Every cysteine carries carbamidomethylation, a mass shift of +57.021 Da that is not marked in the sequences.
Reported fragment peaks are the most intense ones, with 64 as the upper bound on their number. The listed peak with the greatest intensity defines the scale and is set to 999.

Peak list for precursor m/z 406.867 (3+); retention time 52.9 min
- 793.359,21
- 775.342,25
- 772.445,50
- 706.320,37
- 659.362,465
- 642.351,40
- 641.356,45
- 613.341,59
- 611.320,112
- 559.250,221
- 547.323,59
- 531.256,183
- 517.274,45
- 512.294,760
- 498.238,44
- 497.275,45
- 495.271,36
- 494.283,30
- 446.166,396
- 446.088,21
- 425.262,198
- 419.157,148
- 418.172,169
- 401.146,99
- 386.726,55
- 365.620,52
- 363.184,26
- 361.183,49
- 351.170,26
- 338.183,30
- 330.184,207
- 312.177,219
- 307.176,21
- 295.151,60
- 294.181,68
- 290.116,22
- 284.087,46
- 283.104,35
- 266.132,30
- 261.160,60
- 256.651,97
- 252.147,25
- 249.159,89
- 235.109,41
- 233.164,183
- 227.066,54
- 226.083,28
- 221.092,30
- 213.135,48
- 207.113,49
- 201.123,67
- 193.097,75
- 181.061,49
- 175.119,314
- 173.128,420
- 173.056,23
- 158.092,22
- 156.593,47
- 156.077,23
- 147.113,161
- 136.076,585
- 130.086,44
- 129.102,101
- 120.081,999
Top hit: [-17.0265]-QDGYIFSLHR - 0.99
Mods: cyclisation to pyroglutamate on the N-terminus
Monoisotopic mass: 1217.5829 Da
Explained intensity: 67%
Backbone bonds with an ion: 8 of 9
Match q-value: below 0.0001
Protein match: Cystatin fetuin-B-type domain-containing protein (A0A8P4G3X5)
Position in protein: 54-63
Protein's organism: Dicentrarchus labrax
Assigned peaks: {"175.119": "y(1)", "312.177": "y(2)", "156.593": "y(2)(2+)", "425.262": "y(3)", "213.135": "y(3)(2+)", "512.294": "y(4)", "256.651": "y(4)(2+)", "659.362": "y(5)", "330.184": "y(5)(2+)", "772.445": "y(6)", "386.726": "y(6)(2+)", "227.066": "b(2)", "284.087": "b(3)", "158.092": "y(1)-NH3", "295.151": "y(2)-NH3", "494.283": "y(4)-H2O", "495.271": "y(4)-NH3", "641.356": "y(5)-H2O", "173.056": "internal DG", "173.128": "internal SL-CO", "193.097": "internal GY-CO", "201.123": "internal SL", "207.113": "internal FS-CO", "221.092": "internal GY", "233.164": "internal IF-CO", "235.109": "internal FS", "261.160": "internal IF", "338.183": "internal SLH", "120.081": "imm F", "136.076": "imm Y"}

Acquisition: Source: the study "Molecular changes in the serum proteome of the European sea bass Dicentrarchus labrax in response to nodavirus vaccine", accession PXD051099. The sample under study is from Dicentrarchus labrax. Recorded for this sample: material: blood serum. Enzymatic digestion was performed using trypsin. Source instrument: Orbitrap Exploris 480.